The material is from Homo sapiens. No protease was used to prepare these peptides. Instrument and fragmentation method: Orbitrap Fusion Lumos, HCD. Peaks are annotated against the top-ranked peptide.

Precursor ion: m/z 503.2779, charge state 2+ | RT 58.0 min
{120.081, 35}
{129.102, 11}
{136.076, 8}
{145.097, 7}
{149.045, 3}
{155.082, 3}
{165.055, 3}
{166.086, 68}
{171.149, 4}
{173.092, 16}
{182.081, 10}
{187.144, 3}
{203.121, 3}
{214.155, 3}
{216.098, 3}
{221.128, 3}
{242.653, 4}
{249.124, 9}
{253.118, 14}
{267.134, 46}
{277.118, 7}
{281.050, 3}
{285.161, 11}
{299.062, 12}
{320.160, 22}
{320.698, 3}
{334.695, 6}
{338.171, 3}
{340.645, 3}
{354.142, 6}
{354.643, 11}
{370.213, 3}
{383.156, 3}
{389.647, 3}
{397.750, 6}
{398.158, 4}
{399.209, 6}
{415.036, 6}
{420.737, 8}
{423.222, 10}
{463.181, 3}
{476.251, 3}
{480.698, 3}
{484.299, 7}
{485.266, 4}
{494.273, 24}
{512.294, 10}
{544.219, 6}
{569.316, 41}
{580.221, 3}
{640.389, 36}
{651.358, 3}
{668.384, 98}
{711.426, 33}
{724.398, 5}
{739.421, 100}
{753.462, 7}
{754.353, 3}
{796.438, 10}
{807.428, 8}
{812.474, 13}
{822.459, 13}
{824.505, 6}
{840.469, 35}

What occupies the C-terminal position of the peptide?
Phenylalanine, F.

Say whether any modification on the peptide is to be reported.
None.

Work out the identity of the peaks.
Imm-F at 120.081; AT-CO internal at 145.097; AT-H2O internal at 155.082; y1 at 166.086; AT internal at 173.092; y2-H2O at 249.124; y2 at 267.134; y3-H2O at 320.160; b6²⁺ at 334.695; y3 at 338.171; b7²⁺ at 370.213; b3 at 399.209; b8²⁺ at 420.737; y5-H2O at 476.251; a4 at 484.299; parent-H2O²⁺ at 494.273; b4 at 512.294; b5 at 569.316; a6 at 640.389; b6-NH3 at 651.358; b6 at 668.384; a7 at 711.426; b7 at 739.421; a8 at 812.474; b8-H2O at 822.459; b8 at 840.469

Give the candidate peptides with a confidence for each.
{"RQNIGVATF": 0.99}

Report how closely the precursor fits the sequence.
m/z (calc) = 503.2774; error = +0.9 ppm.

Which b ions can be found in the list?
b3, b4, b5, b6, b7 and b8.

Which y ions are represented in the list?
y1, y2 and y3.

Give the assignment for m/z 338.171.
What appears at m/z 338.171 is y3, namely the last 3 residues (ATF), charge 1+.